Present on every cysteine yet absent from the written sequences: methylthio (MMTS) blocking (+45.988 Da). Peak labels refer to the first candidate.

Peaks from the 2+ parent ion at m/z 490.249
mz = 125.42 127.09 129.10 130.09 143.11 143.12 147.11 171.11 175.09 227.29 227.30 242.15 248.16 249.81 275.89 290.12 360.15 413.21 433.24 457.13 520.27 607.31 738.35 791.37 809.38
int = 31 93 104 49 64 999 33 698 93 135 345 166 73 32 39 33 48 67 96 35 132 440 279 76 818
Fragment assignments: 147.11 y1 +K, 248.16 y2 +T, 433.24 y4 +GQ, 520.27 y5 +S, 607.31 y6 +S, 738.35 y7 +M, 809.38 y8 +A, 171.11 b2 +AV, 242.15 b3 +A, 129.10 y1-H2O, 130.09 y1-NH3, 791.37 y8-H2O, 143.12 a2, 290.12 int(AMS), 360.15 int(SSGQ)
Putative IDs:
#1 AVAMSSGQTK (secure)
PTMs: none
Molecular formula: C39H70N12O15S
Calculated monoisotopic mass: 978.4804 Da
Explained intensity: 81%
Observed mass: 978.483 Da
Order taken from the database: A1-V2, G7-Q8

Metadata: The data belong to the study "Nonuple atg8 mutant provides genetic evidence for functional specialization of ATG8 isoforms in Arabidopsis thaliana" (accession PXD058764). Biological source: Arabidopsis thaliana. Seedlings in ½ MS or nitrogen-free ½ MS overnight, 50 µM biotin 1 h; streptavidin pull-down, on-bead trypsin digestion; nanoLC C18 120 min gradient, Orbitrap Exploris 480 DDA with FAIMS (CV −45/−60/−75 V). Recorded for this sample: strain: Col-0; material: seedlings, 7-day-old; extract: streptavidin pull-down of biotinylated proteins, on-bead trypsin digest. Enzyme used for proteolysis: trypsin. Which instrument and fragmentation? Orbitrap Exploris 480 and HCD.